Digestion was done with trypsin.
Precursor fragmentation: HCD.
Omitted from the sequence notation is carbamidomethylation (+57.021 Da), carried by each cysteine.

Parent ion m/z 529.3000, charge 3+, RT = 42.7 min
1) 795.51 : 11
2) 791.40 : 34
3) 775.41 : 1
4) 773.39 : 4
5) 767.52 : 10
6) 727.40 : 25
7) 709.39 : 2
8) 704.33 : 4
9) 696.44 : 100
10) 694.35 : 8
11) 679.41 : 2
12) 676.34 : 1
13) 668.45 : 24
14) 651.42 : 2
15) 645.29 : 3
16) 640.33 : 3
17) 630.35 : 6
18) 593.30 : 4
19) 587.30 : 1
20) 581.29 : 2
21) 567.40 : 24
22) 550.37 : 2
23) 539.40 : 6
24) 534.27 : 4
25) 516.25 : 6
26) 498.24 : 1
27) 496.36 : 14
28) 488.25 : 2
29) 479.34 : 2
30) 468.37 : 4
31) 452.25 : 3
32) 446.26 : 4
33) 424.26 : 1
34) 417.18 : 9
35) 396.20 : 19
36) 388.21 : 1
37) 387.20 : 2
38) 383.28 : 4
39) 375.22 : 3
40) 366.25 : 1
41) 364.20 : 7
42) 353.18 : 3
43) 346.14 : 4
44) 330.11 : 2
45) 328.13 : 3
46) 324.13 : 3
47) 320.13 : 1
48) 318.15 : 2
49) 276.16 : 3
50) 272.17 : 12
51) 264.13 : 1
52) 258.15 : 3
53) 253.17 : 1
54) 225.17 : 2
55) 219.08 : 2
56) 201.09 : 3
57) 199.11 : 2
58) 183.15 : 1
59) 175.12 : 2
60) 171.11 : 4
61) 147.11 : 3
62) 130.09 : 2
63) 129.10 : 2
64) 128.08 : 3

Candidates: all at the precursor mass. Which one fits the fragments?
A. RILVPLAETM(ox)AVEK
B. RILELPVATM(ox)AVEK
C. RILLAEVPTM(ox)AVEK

C

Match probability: 0.90
Peak annotations:
129.10 → y_1-H2O
130.09 → y_1-NH3
147.11 → y_1
171.11 → int. AV
199.11 → int. PT
201.09 → int. AE
219.08 → int. M(ox)A
253.17 → b_2-NH3
258.15 → y_2-H2O
276.16 → y_2
318.15 → int. M(ox)AV
320.13 → int. TM(ox)A
328.13 → int. PTM(ox)-H2O
346.14 → int. PTM(ox)
364.20 → y_7-CH4SO++
366.25 → b_3-NH3
375.22 → y_3
383.28 → b_3
387.20 → y_7-H2O++
396.20 → y_7++
417.18 → int. PTM(ox)A
446.26 → y_4
468.37 → a_4
479.34 → b_4-NH3
496.36 → b_4
516.25 → int. PTM(ox)AV
539.40 → a_5
550.37 → b_5-NH3
567.40 → b_5
593.30 → y_5
630.35 → y_6-CH4SO
645.29 → int. PTM(ox)AVE
668.45 → a_6
676.34 → y_6-H2O
679.41 → b_6-NH3
694.35 → y_6
696.44 → b_6
727.40 → y_7-CH4SO
767.52 → a_7
773.39 → y_7-H2O
791.40 → y_7
795.51 → b_7